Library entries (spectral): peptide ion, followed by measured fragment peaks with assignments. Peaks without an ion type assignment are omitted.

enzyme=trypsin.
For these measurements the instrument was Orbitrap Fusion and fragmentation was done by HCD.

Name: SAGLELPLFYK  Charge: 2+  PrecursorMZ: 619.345
(120.080 97.5) "immonium F"
(129.102 54.2) "y1-H2O"
(130.086 26.8) "y1-NH3"
(131.081 100.0) "a2"
(136.075 76.0) "immonium Y"
(147.112 67.8) "y1"
(159.076 50.9) "b2"
(216.097 95.9) "b3"
(242.149 14.7) "int AGL"
(300.155 25.0) "int GLE"
(301.186 40.2) "a4"
(310.176 28.8) "y2"
(329.181 14.7) "b4"
(358.212 24.1) "int PLF"
(371.192 15.0) "int AGLE"
(440.214 13.1) "b5-H2O"
(457.244 23.9) "y3"
(667.380 99.3) "y5"
(780.465 63.6) "y6"
(891.493 12.4) "y7-H2O"
(909.506 97.3) "y7"
(1022.586 12.4) "y8"
(1079.610 67.5) "y9"
Posterior probability: 0.99